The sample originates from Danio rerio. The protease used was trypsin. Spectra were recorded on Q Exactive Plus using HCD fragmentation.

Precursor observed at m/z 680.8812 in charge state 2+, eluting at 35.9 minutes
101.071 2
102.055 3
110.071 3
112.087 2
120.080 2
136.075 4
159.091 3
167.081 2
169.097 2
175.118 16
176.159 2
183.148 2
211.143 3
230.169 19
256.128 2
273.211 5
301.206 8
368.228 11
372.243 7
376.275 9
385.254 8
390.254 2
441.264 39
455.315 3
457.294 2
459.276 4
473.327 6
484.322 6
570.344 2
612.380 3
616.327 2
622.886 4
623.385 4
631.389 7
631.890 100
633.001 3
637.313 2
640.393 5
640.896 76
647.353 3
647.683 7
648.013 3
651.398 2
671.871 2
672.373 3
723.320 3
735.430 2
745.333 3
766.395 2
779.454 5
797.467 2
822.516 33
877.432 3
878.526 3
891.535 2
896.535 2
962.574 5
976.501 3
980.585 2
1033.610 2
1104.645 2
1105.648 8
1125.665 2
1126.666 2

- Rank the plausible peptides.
  (tmt)-AAS(ph)PIQVPLR
Estimated probability: 99%

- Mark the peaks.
  101.071 (immonium Q), 112.087 (immonium R-NH3), 175.118 (y1), 183.148 (int(PI-CO)), 211.143 (int(PI)), 230.169 (intact tag), 273.211 (a1), 301.206 (b1), 368.228 (y3-NH3), 372.243 (b2), 385.254 (y3), 441.264 (b3-H3PO4), 484.322 (y4), 612.380 (y5), 631.890 (p-H3PO4++), 651.398 (b5-H3PO4), 671.871 (p-H2O++), 672.373 (p-H2O++ M+1), 779.454 (b6-H3PO4), 822.516 (y7), 877.432 (b6), 878.526 (b7-H3PO4), 891.535 (y8-H3PO4), 962.574 (y9-H3PO4), 976.501 (b7)

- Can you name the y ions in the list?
  y1, y3, y4, y5 and y7.

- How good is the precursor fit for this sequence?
  A theoretical m/z of 680.8812 puts the error at 0.0 ppm.